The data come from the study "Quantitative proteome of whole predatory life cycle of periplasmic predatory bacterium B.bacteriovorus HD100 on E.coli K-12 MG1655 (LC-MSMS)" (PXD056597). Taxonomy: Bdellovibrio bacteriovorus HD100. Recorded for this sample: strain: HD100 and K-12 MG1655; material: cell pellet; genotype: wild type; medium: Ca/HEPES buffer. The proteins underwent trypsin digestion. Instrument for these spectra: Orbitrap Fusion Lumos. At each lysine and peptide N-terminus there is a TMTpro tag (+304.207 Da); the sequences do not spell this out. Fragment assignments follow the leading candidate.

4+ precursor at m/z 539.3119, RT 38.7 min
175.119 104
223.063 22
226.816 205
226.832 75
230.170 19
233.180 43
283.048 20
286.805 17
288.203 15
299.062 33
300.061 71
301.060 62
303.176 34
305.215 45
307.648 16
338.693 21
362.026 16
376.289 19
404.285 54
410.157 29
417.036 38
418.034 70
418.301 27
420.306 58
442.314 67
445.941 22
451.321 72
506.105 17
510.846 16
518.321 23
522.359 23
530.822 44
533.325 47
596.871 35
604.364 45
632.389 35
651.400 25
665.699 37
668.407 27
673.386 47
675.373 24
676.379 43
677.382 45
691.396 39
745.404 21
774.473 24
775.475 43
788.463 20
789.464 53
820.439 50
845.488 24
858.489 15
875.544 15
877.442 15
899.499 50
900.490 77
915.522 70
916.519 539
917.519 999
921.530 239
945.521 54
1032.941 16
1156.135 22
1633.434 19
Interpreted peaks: [(451.321, "y_1"), (442.314, "y_2^2"), (510.846, "y_3^2"), (596.871, "y_5^2"), (632.389, "y_6^2"), (404.285, "b_1"), (533.325, "b_2"), (604.364, "b_3"), (691.396, "b_4"), (820.439, "b_5"), (673.386, "b_4-H2O"), (376.289, "a_1"), (305.215, "tag ion")]
Likeliest peptide: VEASEAADGHKK (0.90)
PTMs: only the fixed ones
Precursor mass error: -3.6 ppm
Source protein: Uncharacterized protein (Bd0274, Q6MR27)
Measured neutral mass: 2153.218 Da